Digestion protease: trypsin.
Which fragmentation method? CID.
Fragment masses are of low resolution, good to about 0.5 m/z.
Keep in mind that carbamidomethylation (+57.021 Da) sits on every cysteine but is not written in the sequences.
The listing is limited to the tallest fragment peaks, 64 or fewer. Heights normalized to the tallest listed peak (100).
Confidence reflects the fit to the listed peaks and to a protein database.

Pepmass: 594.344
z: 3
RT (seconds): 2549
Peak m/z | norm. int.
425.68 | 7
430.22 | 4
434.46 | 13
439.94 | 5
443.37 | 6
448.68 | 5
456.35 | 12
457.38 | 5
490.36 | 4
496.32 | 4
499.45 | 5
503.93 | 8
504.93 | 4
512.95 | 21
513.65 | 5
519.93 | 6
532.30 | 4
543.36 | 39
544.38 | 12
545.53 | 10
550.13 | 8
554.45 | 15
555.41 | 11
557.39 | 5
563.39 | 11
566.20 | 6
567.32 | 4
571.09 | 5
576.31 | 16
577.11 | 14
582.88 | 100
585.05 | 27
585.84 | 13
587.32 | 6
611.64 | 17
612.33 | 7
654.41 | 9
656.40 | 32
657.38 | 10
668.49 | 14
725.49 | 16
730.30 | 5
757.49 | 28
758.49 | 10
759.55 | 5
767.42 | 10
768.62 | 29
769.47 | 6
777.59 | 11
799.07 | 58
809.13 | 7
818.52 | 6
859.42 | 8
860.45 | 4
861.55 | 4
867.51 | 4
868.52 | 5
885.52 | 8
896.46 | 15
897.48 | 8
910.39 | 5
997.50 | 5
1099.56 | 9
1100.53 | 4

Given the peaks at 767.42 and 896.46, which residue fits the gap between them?
Spacing 129.04 -> glutamate (E), residue mass 129.04.

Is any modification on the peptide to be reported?
No reportable modification.

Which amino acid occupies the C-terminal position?
K = lysine.

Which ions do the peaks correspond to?
434.46 [y8-H2O++]; 443.37 [y8++]; 456.35 [y4]; 457.38 [y4 isotope]; 496.32 [b5]; 512.95 [b10++]; 543.36 [y5]; 544.38 [y5 isotope]; 554.45 [b11-H2O++]; 563.39 [b11++]; 654.41 [b7 or b13-H2O++]; 656.40 [y6]; 657.38 [y6 isotope]; 757.49 [y7]; 758.49 [y7 isotope]; 767.42 [b8]; 768.62 [b15++ or y15-H2O++]; 777.59 [y15++]; 867.51 [y8-H2O]; 885.52 [y8]; 896.46 [b9]; 897.48 [b9 isotope]; 997.50 [y9-NH3]

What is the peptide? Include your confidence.
* VKGPNGTLEQTLSPLVK (prob. 99%)

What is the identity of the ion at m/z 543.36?
You are looking at y5 at m/z 543.36, which corresponds to the last 5 residues (SPLVK), charge 1+.

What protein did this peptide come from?
Large ribosomal subunit protein uL6 alpha-beta domain-containing protein (CHLRE_09g415950v5, A8J503), residues 51 to 67.